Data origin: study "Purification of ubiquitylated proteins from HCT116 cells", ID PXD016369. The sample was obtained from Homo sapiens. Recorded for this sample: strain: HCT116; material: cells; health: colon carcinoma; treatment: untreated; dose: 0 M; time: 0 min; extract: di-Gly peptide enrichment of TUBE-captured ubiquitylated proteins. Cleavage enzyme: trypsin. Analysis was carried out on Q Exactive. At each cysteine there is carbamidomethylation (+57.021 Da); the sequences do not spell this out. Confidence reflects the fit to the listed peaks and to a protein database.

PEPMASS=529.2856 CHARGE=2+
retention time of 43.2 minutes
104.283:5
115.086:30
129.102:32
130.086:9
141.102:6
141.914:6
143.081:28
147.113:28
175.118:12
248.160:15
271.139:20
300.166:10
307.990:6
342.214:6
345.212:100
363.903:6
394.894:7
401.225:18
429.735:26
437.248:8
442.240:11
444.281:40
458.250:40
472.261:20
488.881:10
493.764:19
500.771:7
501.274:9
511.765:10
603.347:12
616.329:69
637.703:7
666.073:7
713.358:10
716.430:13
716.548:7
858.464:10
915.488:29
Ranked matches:
- AAGK(gg)GDVPTK | firm
Modified residues: a diglycine remnant of ubiquitin on K4
Chemical formula: C44H76N14O16
Calculated monoisotopic mass: 1056.5564 Da
Precursor error: +0.3 ppm
Share of listed intensity explained: 72%
Bonds covered: 8 of 9
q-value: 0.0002
Protein: Large ribosomal subunit protein eL8 (RPL7A, P62424)
Precursor neutral mass: 1056.557 Da
Interpreted peaks:
104.283:5 = ?
115.086:30 = a2
129.102:32 = y1-H2O
130.086:9 = y1-NH3
141.102:6 = ?
141.914:6 = ?
143.081:28 = b2
147.113:28 = y1
175.118:12 = ?
248.160:15 = y2
271.139:20 = ?
300.166:10 = int GK(gg)
307.990:6 = ?
342.214:6 = ?
345.212:100 = y3
363.903:6 = ?
394.894:7 = ?
401.225:18 = ?
429.735:26 = y7++
437.248:8 = ?
442.240:11 = b4
444.281:40 = y4
458.250:40 = y8++
472.261:20 = ?
488.881:10 = ?
493.764:19 = y9++
500.771:7 = ?
501.274:9 = ?
511.765:10 = ?
603.347:12 = ?
616.329:69 = y6
637.703:7 = ?
666.073:7 = ?
713.358:10 = b7
716.430:13 = ?
716.548:7 = ?
858.464:10 = y7
915.488:29 = y8